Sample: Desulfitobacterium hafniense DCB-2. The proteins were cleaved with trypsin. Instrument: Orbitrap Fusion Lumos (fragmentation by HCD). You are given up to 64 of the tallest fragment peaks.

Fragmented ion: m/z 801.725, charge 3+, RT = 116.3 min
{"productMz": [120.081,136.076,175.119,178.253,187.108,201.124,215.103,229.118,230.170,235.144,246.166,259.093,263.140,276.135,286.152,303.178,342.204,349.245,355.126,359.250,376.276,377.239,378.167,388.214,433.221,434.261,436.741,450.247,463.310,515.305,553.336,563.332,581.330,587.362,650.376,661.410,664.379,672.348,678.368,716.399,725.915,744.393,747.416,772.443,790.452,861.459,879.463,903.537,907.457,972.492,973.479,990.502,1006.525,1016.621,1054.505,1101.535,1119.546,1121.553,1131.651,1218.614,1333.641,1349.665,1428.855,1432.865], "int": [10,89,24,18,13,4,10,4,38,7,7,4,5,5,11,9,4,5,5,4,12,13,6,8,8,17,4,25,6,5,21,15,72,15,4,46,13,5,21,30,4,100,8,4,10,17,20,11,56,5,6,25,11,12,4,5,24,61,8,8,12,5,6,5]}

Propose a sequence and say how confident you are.
(+229.16)-FGFYYVDVEENM(+15.99)TLFQR
Est. probability: 99%

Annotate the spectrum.
* 175.119 = y1
* 303.178 = y2
* 450.247 = y3
* 563.332 = y4
* 664.379 = y5
* 1054.505 = y8
* 377.239 = b1
* 434.261 = b2
* 581.330 = b3
* 744.393 = b4
* 907.457 = b5
* 1006.525 = b6
* 1121.553 = b7
* 1349.665 = b9
* 286.152 = y2-NH3
* 433.221 = y3-NH3
* 747.416 = y6-CH4SO
* 861.459 = y7-CH4SO
* 990.502 = y8-CH4SO
* 1119.546 = y9-CH4SO
* 1218.614 = y10-CH4SO
* 1333.641 = y11-CH4SO
* 349.245 = a1
* 553.336 = a3
* 716.399 = a4
* 879.463 = a5
* 187.108 = int. VD-CO
* 201.124 = int. VE-CO
* 215.103 = int. VD
* 229.118 = int. VE
* 235.144 = int. YV-CO
* 259.093 = int. EE
* 263.140 = int. YV
* 276.135 = int. FQ
* 378.167 = int. YVD
* 120.081 = imm(F)
* 136.076 = imm(Y)
* 230.170 = intact tag